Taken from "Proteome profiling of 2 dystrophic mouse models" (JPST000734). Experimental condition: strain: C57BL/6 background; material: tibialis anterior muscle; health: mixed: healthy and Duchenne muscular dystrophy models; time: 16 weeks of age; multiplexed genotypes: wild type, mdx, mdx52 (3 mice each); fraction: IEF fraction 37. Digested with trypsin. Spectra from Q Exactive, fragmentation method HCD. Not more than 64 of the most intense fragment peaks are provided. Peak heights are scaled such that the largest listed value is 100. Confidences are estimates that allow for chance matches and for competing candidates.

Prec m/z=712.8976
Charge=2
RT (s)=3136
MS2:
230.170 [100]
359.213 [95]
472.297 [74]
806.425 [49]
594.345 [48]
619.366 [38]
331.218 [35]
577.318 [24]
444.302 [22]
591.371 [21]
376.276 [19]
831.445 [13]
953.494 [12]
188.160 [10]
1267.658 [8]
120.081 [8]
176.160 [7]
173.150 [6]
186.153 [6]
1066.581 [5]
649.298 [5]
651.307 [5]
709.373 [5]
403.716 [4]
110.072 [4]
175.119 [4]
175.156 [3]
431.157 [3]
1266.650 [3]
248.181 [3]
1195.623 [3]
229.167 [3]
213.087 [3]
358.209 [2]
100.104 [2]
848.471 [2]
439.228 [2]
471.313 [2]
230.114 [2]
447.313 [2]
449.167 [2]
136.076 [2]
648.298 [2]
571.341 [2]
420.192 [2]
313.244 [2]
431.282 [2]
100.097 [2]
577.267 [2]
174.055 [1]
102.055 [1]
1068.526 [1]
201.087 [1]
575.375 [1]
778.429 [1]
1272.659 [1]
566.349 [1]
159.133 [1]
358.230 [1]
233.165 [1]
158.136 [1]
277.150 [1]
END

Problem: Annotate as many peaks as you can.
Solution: 376.28 y1, 594.35 y2, 709.37 y3, 806.43 y4, 403.72 y4²⁺, 953.49 y5, 1066.58 y6, 359.21 b1, 472.30 b2, 619.37 b3, 831.45 b5, 577.32 y2-NH3, 331.22 a1, 444.30 a2, 591.37 a3, 213.09 internal-PD, 431.16 internal-PDW[Dioxidation], 102.06 imm. E, 120.08 imm. F, 230.17 whole tag

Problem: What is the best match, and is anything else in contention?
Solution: [TMT6plex]-ELFPDW[Dioxidation]K[TMT6plex]
P(correct): 90%
Lower-ranked matches: n/a

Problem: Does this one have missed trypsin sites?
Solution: It has none.